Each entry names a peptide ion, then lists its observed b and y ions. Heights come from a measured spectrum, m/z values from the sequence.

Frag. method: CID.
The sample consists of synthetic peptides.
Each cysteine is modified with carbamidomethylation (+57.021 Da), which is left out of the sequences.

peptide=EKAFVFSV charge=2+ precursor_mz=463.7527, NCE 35
205.118	879	y2
258.145	20	b2
329.182	120	b3
352.187	999	y3
399.231	100	y7++
405.213	549	b7++
451.255	370	y4
476.250	50	b4
575.319	170	b5
598.324	110	y5
669.361	190	y6
722.387	170	b6
797.456	10	y7
809.419	300	b7

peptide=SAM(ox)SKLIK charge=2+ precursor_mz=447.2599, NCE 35
147.113	297	y1
159.076	135	b2
260.197	162	y2
294.708	27	y5++
306.112	54	b3
368.225	999	y6++
373.281	243	y3
374.207	54	b7++
393.144	81	b4
403.744	351	y7++
501.376	81	y4
521.239	81	b5
588.408	405	y5
634.323	162	b6
735.443	405	y6
747.407	621	b7

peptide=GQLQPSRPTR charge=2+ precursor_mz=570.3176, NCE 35
175.119	259	y1
186.087	851	b2
299.171	703	b3
357.206	444	y6++
373.219	999	y3
421.236	222	y7++
427.230	111	b4
477.778	629	y8++
483.262	37	b9++
524.283	74	b5
529.320	74	y4
541.807	111	y9++
713.405	962	y6
767.416	851	b7
841.464	111	y7
954.548	74	y8
965.516	555	b9

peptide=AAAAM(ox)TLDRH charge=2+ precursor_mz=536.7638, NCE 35
156.077	61	y1
214.119	121	b3
285.156	91	b4
312.178	424	y2
394.690	121	y6++
427.205	272	y3
430.208	424	y7++
432.191	91	b5
459.229	61	b9++
465.727	999	y8++
501.245	151	y9++
641.337	515	y5
646.323	61	b7
761.350	212	b8
788.372	303	y6
859.409	121	y7
917.451	575	b9
930.446	91	y8

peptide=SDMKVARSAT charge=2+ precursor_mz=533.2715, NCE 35
334.107	20	b3
366.722	70	y7++
394.708	20	b7++
432.242	999	y8++
434.236	50	y4
438.224	20	b8++
462.202	30	b4
473.742	210	b9++
489.755	30	y9++
505.273	260	y5
561.270	90	b5
604.341	450	y6
632.307	20	b6
732.436	100	y7
788.408	20	b7
863.477	10	y8
946.477	20	b9

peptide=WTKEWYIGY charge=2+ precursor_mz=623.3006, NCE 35
182.081	120	y1
239.103	629	y2
288.134	130	b2
352.187	220	y3
416.229	50	b3
447.711	50	b6++
504.253	210	b7++
515.250	330	y4
530.261	10	y8++
532.764	400	b8++
545.272	120	b4
701.329	80	y5
731.351	280	b5
830.372	50	y6
894.414	430	b6
958.467	370	y7
1007.499	999	b7
1059.515	90	y8
1064.520	220	b8

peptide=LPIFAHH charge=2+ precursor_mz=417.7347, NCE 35
156.077	70	y1
211.144	110	b2
293.136	20	y2
312.666	90	y5++
324.228	40	b3
361.193	999	y6++
364.173	60	y3
471.297	20	b4
511.241	200	y4
542.334	10	b5
624.325	240	y5
679.393	90	b6
721.378	70	y6

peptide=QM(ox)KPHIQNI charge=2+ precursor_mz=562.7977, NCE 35
246.145	135	y2
276.101	54	b2
374.203	270	y3
376.200	81	b6++
404.196	162	b3
440.229	513	b7++
487.287	270	y4
497.250	999	b8++
498.768	108	y8++
501.249	27	b4
624.346	27	y5
638.308	108	b5
721.399	216	y6
751.392	459	b6
879.451	81	b7
996.530	81	y8

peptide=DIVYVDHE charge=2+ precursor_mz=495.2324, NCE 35
148.060	30	y1
229.118	440	b2
285.119	30	y2
328.187	340	b3
381.177	170	y6++
400.146	110	y3
421.706	50	b7++
437.719	60	y7++
499.215	90	y4
590.318	80	b5
662.278	739	y5
705.345	10	b6
761.346	999	y6
842.404	80	b7

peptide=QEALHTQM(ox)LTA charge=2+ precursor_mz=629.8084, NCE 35
191.103	25	y2
258.108	25	b2
304.187	25	y3
442.230	25	b4
451.222	25	y4
478.219	49	b8++
501.258	25	y9++
534.761	284	b9++
565.779	37	y10++
579.289	37	b5
585.285	999	b10++
680.336	25	b6
808.395	25	b7
817.387	25	y7
955.430	37	b8
1001.508	37	y9
1068.514	62	b9